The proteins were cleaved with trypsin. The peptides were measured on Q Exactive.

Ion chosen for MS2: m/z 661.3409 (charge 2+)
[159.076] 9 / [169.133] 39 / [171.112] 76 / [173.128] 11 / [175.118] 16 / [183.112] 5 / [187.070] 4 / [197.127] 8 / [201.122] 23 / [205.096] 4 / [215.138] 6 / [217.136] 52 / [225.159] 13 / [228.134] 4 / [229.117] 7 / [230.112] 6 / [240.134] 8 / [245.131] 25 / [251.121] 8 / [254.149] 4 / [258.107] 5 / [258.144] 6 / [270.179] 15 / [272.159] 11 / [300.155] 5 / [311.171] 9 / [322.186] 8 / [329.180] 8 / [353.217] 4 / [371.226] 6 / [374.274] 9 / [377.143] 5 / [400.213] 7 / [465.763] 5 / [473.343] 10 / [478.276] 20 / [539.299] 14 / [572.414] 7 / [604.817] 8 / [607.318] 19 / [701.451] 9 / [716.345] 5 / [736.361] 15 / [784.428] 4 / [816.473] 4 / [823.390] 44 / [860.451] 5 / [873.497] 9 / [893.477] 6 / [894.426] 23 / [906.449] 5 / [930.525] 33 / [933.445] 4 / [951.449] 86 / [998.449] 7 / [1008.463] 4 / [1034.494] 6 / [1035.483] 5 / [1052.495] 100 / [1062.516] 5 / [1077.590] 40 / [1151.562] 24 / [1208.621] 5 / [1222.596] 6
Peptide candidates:
- VAVTGASEEGVFR (confidence 99%)
Theoretical neutral mass: 1320.6674 Da; Mass error: -0.1 ppm; Share of listed intensity explained: 59%; Cleavages seen: 11 of 12; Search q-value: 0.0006; Observed mass: 1320.667 Da; Order not shown by the fragments: G10-V11
Fragment matches: 159.08 [int(TG)], 171.11 [b2], 173.13 [int(VT-CO)], 175.12 [y1], 183.11 [int(VT-H2O)], 187.07 [int(EG)], 201.12 [int(VT)], 230.11 [int(TGA)], 240.13 [int(VTG-H2O)], 254.15 [int(AVT-H2O)], 258.14 [int(VTG)], 270.18 [b3], 272.16 [int(AVT)], 322.19 [y2], 329.18 [int(AVTG)], 353.22 [b4-H2O], 371.23 [b4], 478.28 [y4], 607.32 [y5], 736.36 [y6], 823.39 [y7], 894.43 [y8], 933.45 [y9-H2O], 951.45 [y9], 1034.49 [y10-H2O], 1052.50 [y10], 1151.56 [y11], 1222.60 [y12]